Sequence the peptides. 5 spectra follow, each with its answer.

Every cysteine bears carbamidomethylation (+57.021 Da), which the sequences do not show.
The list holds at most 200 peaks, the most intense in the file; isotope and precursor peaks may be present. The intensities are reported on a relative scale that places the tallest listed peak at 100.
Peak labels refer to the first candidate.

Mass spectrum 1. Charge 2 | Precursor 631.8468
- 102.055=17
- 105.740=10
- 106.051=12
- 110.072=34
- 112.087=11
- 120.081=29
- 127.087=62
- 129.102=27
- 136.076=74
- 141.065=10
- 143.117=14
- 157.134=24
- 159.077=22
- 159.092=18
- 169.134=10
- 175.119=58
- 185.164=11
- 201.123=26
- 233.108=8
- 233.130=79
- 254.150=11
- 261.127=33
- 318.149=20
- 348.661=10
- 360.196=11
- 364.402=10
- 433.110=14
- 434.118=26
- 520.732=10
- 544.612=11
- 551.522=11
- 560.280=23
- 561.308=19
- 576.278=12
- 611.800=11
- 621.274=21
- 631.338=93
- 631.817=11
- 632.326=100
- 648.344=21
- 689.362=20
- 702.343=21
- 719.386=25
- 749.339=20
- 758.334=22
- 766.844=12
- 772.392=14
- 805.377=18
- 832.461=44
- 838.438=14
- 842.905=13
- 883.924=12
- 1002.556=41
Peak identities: [(175.119, "y1 +R"), (561.308, "y4 +K(carb)SQ"), (648.344, "y5 +S"), (719.386, "y6 +A"), (360.196, "y6^2"), (832.461, "y7 +L"), (1002.556, "y9 +GL"), (261.127, "b2 +M(ox)L"), (318.149, "b3 +G"), (702.343, "y6-NH3"), (254.150, "b3-CH4SO"), (233.130, "a2"), (112.087, "Imm-R-NH3")]
Putative peptide: M(ox)LGLLASK(carb)SQR
Est. probability: 85%
Molecular formula: C52H95N17O17S
Calculated mass: 1261.6813 Da

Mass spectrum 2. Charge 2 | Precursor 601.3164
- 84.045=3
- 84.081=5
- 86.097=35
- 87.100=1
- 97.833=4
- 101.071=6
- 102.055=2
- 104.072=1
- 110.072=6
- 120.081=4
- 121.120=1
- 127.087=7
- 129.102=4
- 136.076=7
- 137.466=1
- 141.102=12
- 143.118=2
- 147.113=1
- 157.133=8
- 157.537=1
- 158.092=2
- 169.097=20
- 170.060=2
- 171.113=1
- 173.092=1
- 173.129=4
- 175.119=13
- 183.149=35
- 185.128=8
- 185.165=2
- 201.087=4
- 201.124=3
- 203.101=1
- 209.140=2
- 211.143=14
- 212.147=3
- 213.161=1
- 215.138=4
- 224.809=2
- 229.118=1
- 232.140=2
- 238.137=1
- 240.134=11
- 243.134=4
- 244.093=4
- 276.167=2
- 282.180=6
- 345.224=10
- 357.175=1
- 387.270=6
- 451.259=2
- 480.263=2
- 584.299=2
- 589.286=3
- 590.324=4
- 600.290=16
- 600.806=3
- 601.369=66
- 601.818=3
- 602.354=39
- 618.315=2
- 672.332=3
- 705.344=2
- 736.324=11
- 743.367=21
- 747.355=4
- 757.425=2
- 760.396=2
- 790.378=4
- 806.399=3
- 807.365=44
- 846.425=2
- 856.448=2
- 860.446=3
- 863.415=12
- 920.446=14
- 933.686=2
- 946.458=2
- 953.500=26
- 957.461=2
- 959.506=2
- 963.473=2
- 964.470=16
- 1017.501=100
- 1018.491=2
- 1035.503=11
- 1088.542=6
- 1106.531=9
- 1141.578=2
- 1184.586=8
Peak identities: [(175.119, "y1 +R"), (345.224, "y3 +GL"), (589.286, "y5 +ED"), (736.324, "y6 +M(ox)"), (807.365, "y7 +A"), (920.446, "y8 +I"), (1017.501, "y9 +P"), (1088.542, "y10 +A"), (185.128, "b2 +IA"), (282.180, "b3 +P"), (158.092, "y1-NH3"), (672.332, "y6-CH4SO"), (743.367, "y7-CH4SO"), (856.448, "y8-CH4SO"), (953.500, "y9-CH4SO"), (157.133, "a2"), (141.102, "AP-CO internal"), (143.118, "GL-CO internal"), (169.097, "AP internal"), (171.113, "GL internal"), (183.149, "PI-CO internal"), (211.143, "PI internal"), (84.045, "Imm-E-H2O"), (86.097, "Imm-L/I"), (102.055, "Imm-E"), (87.100, "Imm-L/I iso1"), (212.147, "PI internal iso1")]
Putative peptide: IAPIAM(ox)EDGLR
Est. probability: 99%
Molecular formula: C51H88N14O17S
Calculated mass: 1200.6173 Da

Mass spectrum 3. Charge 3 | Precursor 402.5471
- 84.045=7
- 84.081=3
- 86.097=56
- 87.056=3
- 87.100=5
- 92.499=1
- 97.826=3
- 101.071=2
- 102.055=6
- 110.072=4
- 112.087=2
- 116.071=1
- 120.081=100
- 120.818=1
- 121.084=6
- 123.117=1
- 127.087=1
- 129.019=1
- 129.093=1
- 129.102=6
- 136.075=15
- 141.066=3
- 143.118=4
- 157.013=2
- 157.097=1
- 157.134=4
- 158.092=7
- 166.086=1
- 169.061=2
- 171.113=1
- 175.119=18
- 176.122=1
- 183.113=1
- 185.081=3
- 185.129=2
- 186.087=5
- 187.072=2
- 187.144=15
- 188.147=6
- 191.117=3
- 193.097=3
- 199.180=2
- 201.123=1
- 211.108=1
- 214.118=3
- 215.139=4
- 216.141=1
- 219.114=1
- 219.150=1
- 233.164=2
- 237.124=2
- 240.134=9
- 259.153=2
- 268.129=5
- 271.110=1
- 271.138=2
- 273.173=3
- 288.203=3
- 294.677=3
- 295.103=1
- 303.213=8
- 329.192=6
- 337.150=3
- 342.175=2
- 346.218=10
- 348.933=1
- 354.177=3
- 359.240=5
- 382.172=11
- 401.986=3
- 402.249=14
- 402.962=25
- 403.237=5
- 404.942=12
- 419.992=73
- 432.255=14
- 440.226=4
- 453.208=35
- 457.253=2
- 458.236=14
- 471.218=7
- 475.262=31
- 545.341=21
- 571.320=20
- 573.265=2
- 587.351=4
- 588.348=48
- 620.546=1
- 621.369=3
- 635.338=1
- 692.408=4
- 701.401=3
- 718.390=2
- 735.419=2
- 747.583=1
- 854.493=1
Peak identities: [(175.119, "y1 +R"), (346.218, "y2 +K(carb)"), (475.262, "y3 +E"), (588.348, "y4 +L"), (294.677, "y4^2"), (735.419, "y5 +F"), (187.072, "b2 +EG"), (471.218, "b5 +VNA"), (158.092, "y1-NH3"), (329.192, "y2-NH3"), (457.253, "y3-H2O"), (458.236, "y3-NH3"), (571.320, "y4-NH3"), (718.390, "y5-NH3"), (169.061, "b2-H2O"), (268.129, "b3-H2O"), (382.172, "b4-H2O"), (453.208, "b5-H2O"), (102.055, "a1"), (129.102, "GV-CO internal"), (157.097, "GV internal"), (186.087, "NA internal"), (191.117, "AF-CO internal"), (214.118, "VN internal"), (219.114, "AF internal"), (271.138, "GVN internal"), (342.175, "GVNA internal"), (84.045, "Imm-E-H2O"), (86.097, "Imm-L/I"), (87.056, "Imm-N"), (112.087, "Imm-R-NH3"), (120.081, "Imm-F"), (87.100, "Imm-L/I iso1"), (121.084, "Imm-F iso1"), (176.122, "y1 iso1")]
Putative peptide: EGVNAFLEK(carb)R
Est. probability: 90%
Molecular formula: C52H84N16O17
Calculated mass: 1204.6200 Da

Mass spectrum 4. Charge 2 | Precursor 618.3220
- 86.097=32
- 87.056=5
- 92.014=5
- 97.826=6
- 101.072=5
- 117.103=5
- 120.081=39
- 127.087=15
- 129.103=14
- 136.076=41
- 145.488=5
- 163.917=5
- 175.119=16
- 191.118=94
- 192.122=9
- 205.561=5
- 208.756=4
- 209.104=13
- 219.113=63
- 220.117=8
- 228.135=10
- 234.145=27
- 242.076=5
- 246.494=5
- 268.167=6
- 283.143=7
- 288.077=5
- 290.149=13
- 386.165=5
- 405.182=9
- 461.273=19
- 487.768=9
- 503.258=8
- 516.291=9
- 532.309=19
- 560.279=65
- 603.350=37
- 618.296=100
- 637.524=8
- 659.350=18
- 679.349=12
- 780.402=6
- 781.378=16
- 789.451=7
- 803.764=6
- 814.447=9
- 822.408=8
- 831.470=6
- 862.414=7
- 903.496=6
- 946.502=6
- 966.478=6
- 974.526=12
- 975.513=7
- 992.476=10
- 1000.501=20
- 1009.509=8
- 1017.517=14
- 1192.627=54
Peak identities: [(234.145, "y2 +SK"), (461.273, "y5 +GAV"), (532.309, "y6 +A"), (603.350, "y7 +A"), (831.470, "y9 +GK(carb)"), (946.502, "y10 +D"), (1017.517, "y11 +A"), (219.113, "b2 +AF"), (290.149, "b3 +A"), (405.182, "b4 +D"), (129.103, "y1-H2O"), (814.447, "y9-NH3"), (1000.501, "y11-NH3"), (191.118, "a2"), (228.135, "GAV internal"), (120.081, "Imm-F"), (192.122, "a2 iso1"), (220.117, "b2 iso1")]
Putative peptide: AFADGK(carb)AAGAVSK
Est. probability: 90%
Molecular formula: C53H86N16O18
Calculated mass: 1234.6306 Da

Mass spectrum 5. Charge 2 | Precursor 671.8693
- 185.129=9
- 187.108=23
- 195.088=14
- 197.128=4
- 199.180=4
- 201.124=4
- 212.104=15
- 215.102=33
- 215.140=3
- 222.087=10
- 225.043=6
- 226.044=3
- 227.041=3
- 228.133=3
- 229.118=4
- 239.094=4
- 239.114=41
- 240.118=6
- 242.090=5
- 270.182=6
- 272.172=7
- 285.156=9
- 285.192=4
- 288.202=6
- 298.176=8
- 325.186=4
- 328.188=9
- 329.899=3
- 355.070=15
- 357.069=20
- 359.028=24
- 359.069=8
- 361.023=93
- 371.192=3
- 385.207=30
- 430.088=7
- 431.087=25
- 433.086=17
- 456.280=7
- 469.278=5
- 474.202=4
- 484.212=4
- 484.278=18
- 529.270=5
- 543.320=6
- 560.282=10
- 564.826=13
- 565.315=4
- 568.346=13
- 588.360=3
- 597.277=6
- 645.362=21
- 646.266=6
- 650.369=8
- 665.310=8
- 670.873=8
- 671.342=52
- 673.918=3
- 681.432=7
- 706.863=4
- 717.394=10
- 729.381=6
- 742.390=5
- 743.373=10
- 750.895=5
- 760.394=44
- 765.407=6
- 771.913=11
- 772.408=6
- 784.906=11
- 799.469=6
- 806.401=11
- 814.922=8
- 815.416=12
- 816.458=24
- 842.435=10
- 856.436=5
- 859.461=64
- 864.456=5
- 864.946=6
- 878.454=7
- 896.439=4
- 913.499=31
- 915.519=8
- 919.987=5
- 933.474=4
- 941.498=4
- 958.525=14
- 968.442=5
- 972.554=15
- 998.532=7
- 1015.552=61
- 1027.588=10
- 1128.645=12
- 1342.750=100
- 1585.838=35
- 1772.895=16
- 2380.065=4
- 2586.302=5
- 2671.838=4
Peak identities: [(288.202, "y2 +IR"), (645.362, "y5 +GK(carb)E"), (760.394, "y6 +D"), (859.461, "y7 +V"), (958.525, "y8 +V"), (1015.552, "y9 +G"), (1128.645, "y10 +L"), (564.826, "y10^2"), (215.102, "b2 +DV"), (328.188, "b3 +L"), (385.207, "b4 +G"), (484.278, "b5 +V"), (742.390, "y6-H2O"), (743.373, "y6-NH3"), (842.435, "y7-NH3"), (941.498, "y8-NH3"), (998.532, "y9-NH3"), (187.108, "a2"), (456.280, "a5"), (270.182, "VLG internal"), (371.192, "GVVD internal")]
Putative peptide: DVLGVVDGK(carb)EIR
Est. probability: 85%
Molecular formula: C57H99N17O20
Calculated mass: 1341.7252 Da

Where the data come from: The analysed material came from Pseudomonas aeruginosa BWHPSA046. Protein digestion was performed with trypsin. The spectra were recorded on Q Exactive Plus. Processing: isotope clusters collapsed and converted to charge 1; other peaks left as measured.